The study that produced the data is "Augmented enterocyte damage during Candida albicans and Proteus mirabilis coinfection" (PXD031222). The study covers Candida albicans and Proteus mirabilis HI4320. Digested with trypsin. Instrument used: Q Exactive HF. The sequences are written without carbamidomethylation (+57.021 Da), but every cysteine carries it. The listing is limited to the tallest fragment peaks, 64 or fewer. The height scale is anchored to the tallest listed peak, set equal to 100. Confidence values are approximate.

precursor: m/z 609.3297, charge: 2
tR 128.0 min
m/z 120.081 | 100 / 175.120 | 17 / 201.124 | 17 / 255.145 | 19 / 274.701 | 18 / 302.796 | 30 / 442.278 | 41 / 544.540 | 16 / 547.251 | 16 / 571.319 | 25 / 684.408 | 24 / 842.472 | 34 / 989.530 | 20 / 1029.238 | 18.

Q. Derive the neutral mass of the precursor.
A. 1216.645 Da, which is the difference m/z − 1.00728 multiplied by 2.

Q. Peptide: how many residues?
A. 11 amino acid residues.

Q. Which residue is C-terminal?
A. Arginine, i.e. R.

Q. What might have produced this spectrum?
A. LDFGTLEGLPR - 99%

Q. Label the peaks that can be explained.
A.
mz,ion
120.08,imm(F)
175.12,y1
201.12,a2
255.15,y2-NH3
442.28,y4
571.32,y5
684.41,y6
842.47,y8
989.53,y9

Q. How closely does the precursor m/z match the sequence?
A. The theoretical m/z is 609.3299, which gives an error of -0.3 ppm.

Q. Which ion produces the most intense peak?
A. m/z 120.081 represents imm(F), namely the immonium ion of phenylalanine.